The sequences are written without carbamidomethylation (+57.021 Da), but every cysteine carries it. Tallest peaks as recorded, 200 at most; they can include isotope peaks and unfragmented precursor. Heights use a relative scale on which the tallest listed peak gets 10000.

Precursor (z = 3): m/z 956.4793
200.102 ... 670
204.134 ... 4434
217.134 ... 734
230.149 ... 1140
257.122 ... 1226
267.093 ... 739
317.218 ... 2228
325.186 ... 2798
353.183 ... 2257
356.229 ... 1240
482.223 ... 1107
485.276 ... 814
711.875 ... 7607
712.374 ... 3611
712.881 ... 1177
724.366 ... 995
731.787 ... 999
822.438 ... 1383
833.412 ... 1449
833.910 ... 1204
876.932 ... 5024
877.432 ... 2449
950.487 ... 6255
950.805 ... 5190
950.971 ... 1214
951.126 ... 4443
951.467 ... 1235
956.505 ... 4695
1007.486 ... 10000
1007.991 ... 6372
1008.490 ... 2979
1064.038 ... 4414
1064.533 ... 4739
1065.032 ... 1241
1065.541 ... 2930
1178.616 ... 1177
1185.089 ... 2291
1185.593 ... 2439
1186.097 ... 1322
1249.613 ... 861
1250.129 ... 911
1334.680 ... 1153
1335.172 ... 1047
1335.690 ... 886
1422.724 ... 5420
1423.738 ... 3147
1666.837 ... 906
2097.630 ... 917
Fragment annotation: [(204.134, "y(2)+ +GK"), (317.218, "y(3)+ +L"), (822.438, "y(7)+"), (1178.616, "y(10)+ +LQD"), (1422.724, "y(12)+ +PF"), (711.875, "y(12)++"), (833.412, "y(15)++ +GGE"), (876.932, "y(16)++ +S"), (1007.486, "y(18)++ +NF"), (1064.038, "y(19)++ +I"), (1185.089, "y(20)++ +K[GG]"), (1249.613, "y(21)++ +E"), (1334.680, "y(23)++ +GL"), (200.102, "b(2)+ +QA"), (257.122, "b(3)+ +G"), (353.183, "b(4)-NH3+"), (482.223, "b(5)-NH3+"), (724.366, "b(6)-NH3+"), (950.487, "prec-H2O+++"), (950.805, "prec-NH3+++"), (356.229, "int(K[GG]I)"), (712.374, "y(12)++ isotope"), (712.881, "y(12)++ 2nd isotope"), (833.910, "y(15)++ isotope"), (877.432, "y(16)++ isotope"), (1007.991, "y(18)++ isotope"), (1008.490, "y(18)++ 2nd isotope"), (1064.533, "y(19)++ isotope"), (1065.032, "y(19)++ 2nd isotope"), (1065.541, "y(19)++ 3rd isotope"), (1185.593, "y(20)++ isotope"), (1186.097, "y(20)++ 2nd isotope"), (1335.172, "y(23)++ isotope"), (1423.738, "y(12)+ isotope")]
Shortlist: {"QAGLEK[GG]INFSGGEPFLQDRGEYLGK": "99%"}
Modified residues: a diglycine remnant of ubiquitin on K6
Theoretical neutral mass: 2866.4250 Da
Bonds covered: 13 of 24
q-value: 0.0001
Protein match: S-adenosylmethionine-dependent nucleotide dehydratase RSAD2 (Rsad2, Q8CBB9)
Protein's organism: Mus musculus
Measured neutral mass: 2866.416 Da
Order not fixed by the main ion series: Q1-A2, N8-F9, G11-E13, P14-F15, L16-D18, R19-Y22, G24-K25

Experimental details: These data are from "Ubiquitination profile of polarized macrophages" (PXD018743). Derived from Mus musculus. Sample conditions: material: macrophages; treatment: lipopolysaccharide; extract: K-ε-GG ubiquitin remnant peptide enrichment. The protease used was trypsin. Spectra from Q Exactive, fragmentation method HCD.